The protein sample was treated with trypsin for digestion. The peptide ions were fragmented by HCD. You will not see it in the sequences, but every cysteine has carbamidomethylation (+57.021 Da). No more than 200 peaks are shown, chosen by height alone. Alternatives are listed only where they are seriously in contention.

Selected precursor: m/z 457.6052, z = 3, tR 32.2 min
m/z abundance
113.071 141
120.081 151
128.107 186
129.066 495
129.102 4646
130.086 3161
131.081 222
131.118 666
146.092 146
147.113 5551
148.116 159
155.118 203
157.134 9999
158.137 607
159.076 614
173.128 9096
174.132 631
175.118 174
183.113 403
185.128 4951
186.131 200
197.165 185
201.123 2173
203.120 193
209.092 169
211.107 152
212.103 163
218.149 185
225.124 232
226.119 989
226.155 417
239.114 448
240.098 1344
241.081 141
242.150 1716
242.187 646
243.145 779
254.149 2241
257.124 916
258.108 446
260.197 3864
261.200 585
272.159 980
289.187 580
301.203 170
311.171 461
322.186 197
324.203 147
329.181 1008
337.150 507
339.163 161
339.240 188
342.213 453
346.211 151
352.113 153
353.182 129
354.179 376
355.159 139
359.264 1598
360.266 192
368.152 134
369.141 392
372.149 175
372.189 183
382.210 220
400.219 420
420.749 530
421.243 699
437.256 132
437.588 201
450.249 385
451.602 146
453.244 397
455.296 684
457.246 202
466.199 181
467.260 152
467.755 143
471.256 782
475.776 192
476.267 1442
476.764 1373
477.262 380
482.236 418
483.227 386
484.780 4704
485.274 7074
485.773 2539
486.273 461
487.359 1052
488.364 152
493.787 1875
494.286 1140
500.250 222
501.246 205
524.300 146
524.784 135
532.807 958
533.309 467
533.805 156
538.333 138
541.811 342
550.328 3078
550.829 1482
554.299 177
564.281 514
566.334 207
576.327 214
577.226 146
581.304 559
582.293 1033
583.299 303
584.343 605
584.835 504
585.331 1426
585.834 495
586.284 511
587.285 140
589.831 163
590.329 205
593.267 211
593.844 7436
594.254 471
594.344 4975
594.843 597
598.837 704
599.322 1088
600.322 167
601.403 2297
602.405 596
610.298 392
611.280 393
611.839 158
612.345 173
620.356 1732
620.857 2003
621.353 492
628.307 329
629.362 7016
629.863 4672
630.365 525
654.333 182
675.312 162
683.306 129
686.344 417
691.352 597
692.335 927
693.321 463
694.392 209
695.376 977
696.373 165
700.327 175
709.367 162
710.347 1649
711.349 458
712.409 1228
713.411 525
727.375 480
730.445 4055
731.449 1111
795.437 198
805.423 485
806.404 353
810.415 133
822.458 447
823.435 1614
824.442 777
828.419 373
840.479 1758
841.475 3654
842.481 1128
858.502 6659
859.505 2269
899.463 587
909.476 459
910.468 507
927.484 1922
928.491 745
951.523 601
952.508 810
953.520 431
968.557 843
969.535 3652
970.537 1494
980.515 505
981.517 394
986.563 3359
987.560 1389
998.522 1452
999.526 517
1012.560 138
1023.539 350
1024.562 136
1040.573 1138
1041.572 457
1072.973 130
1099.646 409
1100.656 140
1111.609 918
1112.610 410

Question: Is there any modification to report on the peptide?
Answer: None to report.

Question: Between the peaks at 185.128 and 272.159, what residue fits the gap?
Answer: Taking the difference yields 87.031, in agreement with serine (S), residue mass 87.032.

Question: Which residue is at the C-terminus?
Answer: Lysine, i.e. K.

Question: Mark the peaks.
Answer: y1-18 = 129.10, y1-17 = 130.09, AS-28 internal = 131.08, y1 = 147.11, y1 isotope = 148.12, a2 = 157.13, a2 isotope = 158.14, AS internal = 159.08, SL-28 internal = 173.13, SL-28 internal isotope = 174.13, SL-18 internal = 183.11, b2 = 185.13, b2 isotope = 186.13, SL internal = 201.12, QE-18 internal = 240.10, LQ internal = 242.15, y2-18 = 242.19, NK internal = 243.15, b3-18 = 254.15, QQ internal = 257.12, QE internal = 258.11, y2 = 260.20, y2 isotope = 261.20, b3 = 272.16, y5^2+ = 301.20, SLQ-18 internal = 311.17, SLQ internal = 329.18, NKV internal = 342.21, ENK-18 internal = 354.18, y3 = 359.26, y3 isotope = 360.27, QEN internal = 372.15, ENK internal = 372.19, ASLQ internal = 400.22, y7-18^2+ = 420.75, y7-17^2+ = 421.24, parent-18^3+ = 451.60, NKVL internal = 455.30, ENKV internal = 471.26, y8-18^2+ = 484.78, y8-17^2+ = 485.27, y8-17^2+ isotope = 485.77, y8-17^2+ 2nd isotope = 486.27, y4 = 487.36, y4 isotope = 488.36, y8^2+ = 493.79, y8^2+ isotope = 494.29, y9-17^2+ = 541.81, y9^2+ = 550.33, y9^2+ isotope = 550.83, y10-18^2+ = 584.84, y10-17^2+ = 585.33, y10-17^2+ isotope = 585.83, y10^2+ = 593.84, y10^2+ isotope = 594.34, y10^2+ 2nd isotope = 594.84, y5 = 601.40, y5 isotope = 602.41, y11-18^2+ = 620.36, y11-18^2+ isotope = 620.86, y11^2+ = 629.36, y11^2+ isotope = 629.86, y11^2+ 2nd isotope = 630.37, y6 = 730.45, y6 isotope = 731.45, y7-17 = 841.48, y7-17 isotope = 842.48, y7 = 858.50, y7 isotope = 859.51, y8-18 = 968.56, y8-17 = 969.54, y8-17 isotope = 970.54, y8 = 986.56, y8 isotope = 987.56, y9 = 1099.65, y9 isotope = 1100.66, b10 = 1111.61, b10 isotope = 1112.61

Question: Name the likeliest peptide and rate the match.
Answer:
1. LASLQQENKVLK: 0.99